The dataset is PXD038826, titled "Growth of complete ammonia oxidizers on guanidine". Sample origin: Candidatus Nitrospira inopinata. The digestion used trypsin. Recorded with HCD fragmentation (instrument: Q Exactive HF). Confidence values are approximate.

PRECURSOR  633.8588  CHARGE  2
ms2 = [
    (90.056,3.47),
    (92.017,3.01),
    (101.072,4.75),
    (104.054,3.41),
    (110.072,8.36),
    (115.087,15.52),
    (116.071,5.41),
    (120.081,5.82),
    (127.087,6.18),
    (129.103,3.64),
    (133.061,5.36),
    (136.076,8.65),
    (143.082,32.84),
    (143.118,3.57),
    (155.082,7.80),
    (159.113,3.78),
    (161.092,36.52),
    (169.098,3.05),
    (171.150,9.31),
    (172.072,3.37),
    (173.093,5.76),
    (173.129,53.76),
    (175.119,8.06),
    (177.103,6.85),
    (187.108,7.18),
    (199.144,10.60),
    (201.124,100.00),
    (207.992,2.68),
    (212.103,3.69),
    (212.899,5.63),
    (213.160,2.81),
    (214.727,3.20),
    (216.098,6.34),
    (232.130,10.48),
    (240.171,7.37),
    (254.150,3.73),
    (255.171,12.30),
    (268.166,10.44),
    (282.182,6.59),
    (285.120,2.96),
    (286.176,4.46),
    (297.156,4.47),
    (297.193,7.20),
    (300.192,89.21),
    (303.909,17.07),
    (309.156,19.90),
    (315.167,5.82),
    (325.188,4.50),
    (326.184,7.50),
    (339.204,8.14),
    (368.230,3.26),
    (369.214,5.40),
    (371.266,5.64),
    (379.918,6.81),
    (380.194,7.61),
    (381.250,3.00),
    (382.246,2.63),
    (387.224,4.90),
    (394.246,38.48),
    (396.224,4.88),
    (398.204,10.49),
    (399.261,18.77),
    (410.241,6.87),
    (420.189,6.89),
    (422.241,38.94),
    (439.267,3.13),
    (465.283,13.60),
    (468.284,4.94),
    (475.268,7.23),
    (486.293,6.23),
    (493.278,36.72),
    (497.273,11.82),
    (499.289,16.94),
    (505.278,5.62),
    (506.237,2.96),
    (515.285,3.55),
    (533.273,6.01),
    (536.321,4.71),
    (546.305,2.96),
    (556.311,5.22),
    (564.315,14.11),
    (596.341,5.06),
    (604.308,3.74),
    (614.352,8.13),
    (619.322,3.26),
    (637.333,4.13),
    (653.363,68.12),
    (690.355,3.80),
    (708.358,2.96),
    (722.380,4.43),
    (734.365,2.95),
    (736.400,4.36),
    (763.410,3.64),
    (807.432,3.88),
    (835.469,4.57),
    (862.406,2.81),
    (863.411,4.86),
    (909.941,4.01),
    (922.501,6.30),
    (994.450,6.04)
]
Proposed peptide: SLVVSQPGPGIAAA
Certainty: 99%
PTMs: none
Mass error: +4.0 ppm
Termini: one end was not made by the enzyme
Order taken from the database: S1-L2, P9-G10
Peaks accounted for: y(1) 90.056; y(2) 161.092; y(3) 232.130; y(6) 499.289; y(7) 556.311; y(8) 653.363; b(2) 201.124; b(3) 300.192; b(4) 399.261; b(5) 486.293; b(6) 614.352; b(10) 922.501; y(2)-H2O 143.082; b(3)-H2O 282.182; b(4)-H2O 381.250; b(5)-H2O 468.284; b(6)-H2O 596.341; a(2) 173.129; a(4) 371.266; int. PG-CO 127.087; int. PG 155.082; int. VS-CO 159.113; int. VS-H2O 169.098; int. VV-CO 171.150; int. VS 187.108; int. VV 199.144; int. GPG 212.103; int. LV 213.160; int. SQ 216.098; int. PGI 268.166; int. VVS 286.176; int. VSQ-H2O 297.156; int. PGPG 309.156; int. VSQ 315.167; int. GPGI 325.188; int. PGIA 339.204; int. QPGP 380.194; int. PGIAA 410.241; int. PGPGI 422.241; int. PGPGIA 493.278; immonium Q 101.072